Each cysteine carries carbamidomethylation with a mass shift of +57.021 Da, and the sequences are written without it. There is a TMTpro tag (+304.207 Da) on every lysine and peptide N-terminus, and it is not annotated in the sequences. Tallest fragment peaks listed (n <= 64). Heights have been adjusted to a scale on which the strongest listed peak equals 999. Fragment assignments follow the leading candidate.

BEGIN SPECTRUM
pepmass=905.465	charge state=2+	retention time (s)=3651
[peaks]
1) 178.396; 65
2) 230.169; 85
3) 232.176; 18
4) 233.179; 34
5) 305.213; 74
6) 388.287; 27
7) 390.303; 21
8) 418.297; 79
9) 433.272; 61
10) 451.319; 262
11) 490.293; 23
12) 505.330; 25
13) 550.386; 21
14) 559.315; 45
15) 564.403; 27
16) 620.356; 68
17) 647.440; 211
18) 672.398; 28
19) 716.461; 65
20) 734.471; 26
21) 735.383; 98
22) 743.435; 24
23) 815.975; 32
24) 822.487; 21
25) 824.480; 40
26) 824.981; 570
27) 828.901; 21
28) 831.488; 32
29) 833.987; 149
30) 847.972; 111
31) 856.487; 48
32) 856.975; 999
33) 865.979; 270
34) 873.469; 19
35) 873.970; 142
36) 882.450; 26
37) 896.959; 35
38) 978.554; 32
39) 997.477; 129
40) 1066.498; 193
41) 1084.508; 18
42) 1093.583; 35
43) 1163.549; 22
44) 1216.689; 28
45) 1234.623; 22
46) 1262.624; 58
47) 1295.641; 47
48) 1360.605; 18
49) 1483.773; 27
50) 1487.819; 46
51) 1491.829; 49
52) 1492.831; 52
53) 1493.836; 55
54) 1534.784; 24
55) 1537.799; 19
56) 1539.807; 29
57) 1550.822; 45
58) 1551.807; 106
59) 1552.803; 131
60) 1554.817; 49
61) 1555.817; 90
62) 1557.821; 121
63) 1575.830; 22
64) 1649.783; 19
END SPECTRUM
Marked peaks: 451.319 is y1+ | 564.403 is y2+ | 822.487 is y4+ | 433.272 is b1+ | 490.293 is b2+ | 559.315 is b3-H3PO4+ | 672.398 is b4-H3PO4+ | 743.435 is b5-H3PO4+ | 856.487 is precursor-H3PO4++ | 873.469 is precursor-CH4SO++ | 896.959 is precursor-NH3++ | 305.213 is intact tag
Peptide call: QGS[Phospho]LAM[Oxidation]EELK (0.90)
Calculated monoisotopic mass: 1808.9240 Da
Explained intensity: 12%
Bonds covered: 5 of 9
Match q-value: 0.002
Source protein: Leukosialin (SPN, P16150)
Protein positions: 353-362
Species: Homo sapiens
Measured neutral mass: 1808.915 Da

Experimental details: Source species: Homo sapiens. Conditions of this sample: extract: phosphopeptide enrichment (Fe-NTA). Proteolysis was carried out with trypsin. Acquisition details: instrument Orbitrap Fusion Lumos, fragmentation HCD.